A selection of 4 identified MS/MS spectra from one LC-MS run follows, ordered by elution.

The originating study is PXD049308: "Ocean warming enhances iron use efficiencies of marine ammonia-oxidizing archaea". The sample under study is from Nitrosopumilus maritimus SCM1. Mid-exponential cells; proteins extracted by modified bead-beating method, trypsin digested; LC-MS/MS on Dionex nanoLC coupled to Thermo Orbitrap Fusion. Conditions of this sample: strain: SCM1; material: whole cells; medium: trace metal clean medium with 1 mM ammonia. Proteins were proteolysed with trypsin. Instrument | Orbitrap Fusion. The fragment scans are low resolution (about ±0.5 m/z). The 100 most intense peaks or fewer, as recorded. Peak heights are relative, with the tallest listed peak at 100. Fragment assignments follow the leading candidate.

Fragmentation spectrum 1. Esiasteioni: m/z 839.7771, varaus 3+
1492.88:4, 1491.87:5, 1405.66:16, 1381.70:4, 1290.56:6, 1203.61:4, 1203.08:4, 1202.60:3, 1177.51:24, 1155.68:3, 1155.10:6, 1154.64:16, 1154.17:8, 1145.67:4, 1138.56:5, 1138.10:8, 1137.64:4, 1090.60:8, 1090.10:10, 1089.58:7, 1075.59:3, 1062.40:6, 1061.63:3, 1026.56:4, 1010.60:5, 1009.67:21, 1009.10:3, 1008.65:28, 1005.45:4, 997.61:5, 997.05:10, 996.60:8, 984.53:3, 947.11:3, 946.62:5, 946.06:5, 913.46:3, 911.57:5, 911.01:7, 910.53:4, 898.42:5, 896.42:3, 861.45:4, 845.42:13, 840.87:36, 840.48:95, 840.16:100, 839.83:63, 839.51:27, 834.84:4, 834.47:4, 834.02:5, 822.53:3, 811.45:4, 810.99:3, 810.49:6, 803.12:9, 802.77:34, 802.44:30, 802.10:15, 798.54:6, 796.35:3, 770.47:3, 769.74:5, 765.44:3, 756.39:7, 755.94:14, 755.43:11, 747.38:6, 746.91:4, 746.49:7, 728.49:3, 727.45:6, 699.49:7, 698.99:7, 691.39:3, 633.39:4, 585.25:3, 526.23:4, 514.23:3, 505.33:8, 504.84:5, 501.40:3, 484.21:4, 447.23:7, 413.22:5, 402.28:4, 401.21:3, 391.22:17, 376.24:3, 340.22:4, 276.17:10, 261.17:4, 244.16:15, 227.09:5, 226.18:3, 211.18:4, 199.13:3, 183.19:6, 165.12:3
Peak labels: 244.16 y2, 402.28 y4, 501.40 y5, 727.45 y7, 798.54 y8, 911.57 y9, 1008.65 y10, 633.39 y12(2+), 1491.87 y14, 810.49 y15(2+), 910.53 y17(2+), 946.06 y18(2+), 996.60 y19(2+), 1089.58 y21(2+), 1154.17 y22(2+), 1203.08 y23(2+), 802.44 y23(3+), 211.18 b2, 340.22 b3, 199.13 b4(2+), 526.23 b5, 898.42 b9, 1026.56 b10, 1381.70 b13, 691.39 b13(2+), 755.43 b14(2+), 896.42 b17(2+), 1009.10 b19(2+), 1137.64 b22(2+), 226.18 y2-H2O, 227.09 y2-NH3, 183.19 a2, 1177.51 b23-H2O(2+) or b23-NH3(2+), 834.02 prec-H2O(3+), 728.49 y7 13C, 1492.88 y14 13C
Peptide call: LPEGETAAEKPEEKPIAPEVSAPK
Match probability: 0.99
Molecular formula: C111H181N27O39; Matched intensity: 26%; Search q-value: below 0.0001; Measured neutral mass: 2516.309 Da; Residues whose order the peaks leave open: A8-E9, P11-E12, P18-E19, S21-A22, P23-K24

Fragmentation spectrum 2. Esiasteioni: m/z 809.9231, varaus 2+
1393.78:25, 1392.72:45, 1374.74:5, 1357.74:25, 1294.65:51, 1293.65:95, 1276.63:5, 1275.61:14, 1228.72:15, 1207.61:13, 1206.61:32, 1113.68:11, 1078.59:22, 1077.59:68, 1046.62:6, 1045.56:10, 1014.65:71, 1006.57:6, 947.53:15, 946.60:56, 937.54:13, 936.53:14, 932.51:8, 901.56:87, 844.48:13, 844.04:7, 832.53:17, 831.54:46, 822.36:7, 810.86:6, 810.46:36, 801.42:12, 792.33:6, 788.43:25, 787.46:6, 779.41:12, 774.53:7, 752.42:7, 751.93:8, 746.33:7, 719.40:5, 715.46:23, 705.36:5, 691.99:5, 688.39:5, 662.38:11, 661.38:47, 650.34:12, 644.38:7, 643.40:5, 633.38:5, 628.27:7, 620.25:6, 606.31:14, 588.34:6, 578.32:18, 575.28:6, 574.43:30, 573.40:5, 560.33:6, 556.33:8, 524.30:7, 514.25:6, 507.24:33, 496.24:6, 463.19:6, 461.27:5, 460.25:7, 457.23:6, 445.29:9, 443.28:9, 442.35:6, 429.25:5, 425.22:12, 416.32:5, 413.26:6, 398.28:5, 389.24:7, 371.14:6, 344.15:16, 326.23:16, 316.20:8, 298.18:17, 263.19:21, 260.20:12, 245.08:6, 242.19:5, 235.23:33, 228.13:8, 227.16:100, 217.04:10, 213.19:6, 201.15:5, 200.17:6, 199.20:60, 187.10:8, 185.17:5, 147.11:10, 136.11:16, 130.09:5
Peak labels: 147.11 y1, 260.20 y2, 389.24 y3, 574.43 y5, 661.38 y6, 774.53 y7, 831.54 y8, 416.32 y8(2+), 946.60 y9, 1077.59 y10, 1206.61 y11, 1293.65 y12, 1392.72 y13, 227.16 b2, 326.23 b3, 413.26 b4, 788.43 b7, 1045.56 b10, 130.09 y1-NH3, 242.19 y2-H2O, 556.33 y5-H2O, 643.40 y6-H2O, 644.38 y6-NH3, 1275.61 y12-H2O, 1374.74 y13-H2O, 524.30 b5-H2O, 199.20 a2, 298.18 a3, 575.28 y5 13C, 662.38 y6 13C, 832.53 y8 13C, 947.53 y9 13C, 1046.62 b10 13C, 1078.59 y10 13C, 1207.61 y11 13C, 1294.65 y12 13C, 1393.78 y13 13C
Peptide call: LLVSEMDGLSGQELK
Match probability: 0.99
Molecular formula: C69H119N17O25S; Matched intensity: 54%; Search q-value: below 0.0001; Measured neutral mass: 1617.832 Da; Residues whose order the peaks leave open: G11-Q12

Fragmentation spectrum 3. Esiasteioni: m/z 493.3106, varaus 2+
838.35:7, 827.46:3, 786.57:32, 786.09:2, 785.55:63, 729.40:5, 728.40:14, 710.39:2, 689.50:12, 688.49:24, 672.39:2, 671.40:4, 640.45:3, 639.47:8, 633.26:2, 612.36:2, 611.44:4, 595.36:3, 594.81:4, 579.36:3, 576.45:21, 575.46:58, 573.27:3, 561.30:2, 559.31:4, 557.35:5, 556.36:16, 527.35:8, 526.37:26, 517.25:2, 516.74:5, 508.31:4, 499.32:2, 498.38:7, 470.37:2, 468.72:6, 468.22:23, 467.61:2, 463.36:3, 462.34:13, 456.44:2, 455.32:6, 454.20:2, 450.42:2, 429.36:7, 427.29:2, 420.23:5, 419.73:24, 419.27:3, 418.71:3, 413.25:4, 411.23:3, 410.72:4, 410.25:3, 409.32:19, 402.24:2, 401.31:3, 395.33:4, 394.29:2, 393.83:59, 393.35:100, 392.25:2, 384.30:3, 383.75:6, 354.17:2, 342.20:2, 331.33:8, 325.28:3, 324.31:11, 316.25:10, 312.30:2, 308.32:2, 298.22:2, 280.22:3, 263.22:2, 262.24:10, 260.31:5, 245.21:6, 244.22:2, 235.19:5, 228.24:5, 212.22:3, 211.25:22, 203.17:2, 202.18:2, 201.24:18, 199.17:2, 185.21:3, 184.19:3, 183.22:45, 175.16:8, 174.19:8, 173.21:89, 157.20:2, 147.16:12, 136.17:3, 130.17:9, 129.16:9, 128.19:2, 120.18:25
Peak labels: 147.16 y1, 260.31 y2, 331.33 y3, 462.34 y4, 575.46 y5, 688.49 y6, 785.55 y7, 201.24 b2, 298.22 b3, 411.23 b4, 129.16 y1-H2O, 183.22 b2-H2O, 280.22 b3-H2O, 173.21 a2, 393.35 y7(2+) or b4-H2O, 463.36 y4 13C, 576.45 y5 13C, 689.50 y6 13C
Peptide call: SLPILMAIK
Match probability: 0.99
Molecular formula: C46H84N10O11S; Matched intensity: 48%; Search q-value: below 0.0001; Measured neutral mass: 984.607 Da; Residues whose order the peaks leave open: S1-L2

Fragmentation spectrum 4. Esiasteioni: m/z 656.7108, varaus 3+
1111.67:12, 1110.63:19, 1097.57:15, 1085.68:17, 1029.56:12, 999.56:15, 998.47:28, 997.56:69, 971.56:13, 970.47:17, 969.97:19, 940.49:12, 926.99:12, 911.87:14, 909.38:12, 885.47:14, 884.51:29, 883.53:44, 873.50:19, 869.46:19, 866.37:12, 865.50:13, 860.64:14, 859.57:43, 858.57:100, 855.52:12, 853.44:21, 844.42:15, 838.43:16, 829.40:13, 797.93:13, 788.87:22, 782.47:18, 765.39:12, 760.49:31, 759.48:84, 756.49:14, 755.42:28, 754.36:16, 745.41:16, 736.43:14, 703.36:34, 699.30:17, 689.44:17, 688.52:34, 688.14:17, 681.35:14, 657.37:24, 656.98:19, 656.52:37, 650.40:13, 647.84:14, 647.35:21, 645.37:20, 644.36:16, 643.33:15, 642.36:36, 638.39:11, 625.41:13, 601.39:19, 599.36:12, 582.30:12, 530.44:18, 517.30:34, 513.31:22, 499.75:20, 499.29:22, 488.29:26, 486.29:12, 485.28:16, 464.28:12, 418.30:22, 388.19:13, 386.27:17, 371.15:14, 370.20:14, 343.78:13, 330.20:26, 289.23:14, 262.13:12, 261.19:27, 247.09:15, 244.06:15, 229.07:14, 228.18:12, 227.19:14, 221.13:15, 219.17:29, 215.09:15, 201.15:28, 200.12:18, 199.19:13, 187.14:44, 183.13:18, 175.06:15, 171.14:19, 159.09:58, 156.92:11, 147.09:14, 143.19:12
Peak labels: 147.09 y1, 261.19 y3, 488.29 y5, 601.39 y6, 688.52 y7, 759.48 y8, 858.57 y9, 1085.68 y11, 513.31 b5, 642.36 b6, 755.42 b7, 883.53 b8, 997.56 b9, 499.29 b9(2+), 1110.63 b10, 797.93 b15(2+), 187.14 y2-NH3, 865.50 b8-H2O, 386.27 a4, 643.33 b6 13C, 689.44 y7 13C, 756.49 b7 13C, 760.49 y8 13C, 859.57 y9 13C, 884.51 b8 13C, 998.47 b9 13C, 1111.67 b10 13C
Peptide call: KDAVVEIQNIVASINLGGK
Match probability: 0.99
Molecular formula: C86H150N24O28; Matched intensity: 40%; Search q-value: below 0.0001; Measured neutral mass: 1967.111 Da; Residues whose order the peaks leave open: K1-V5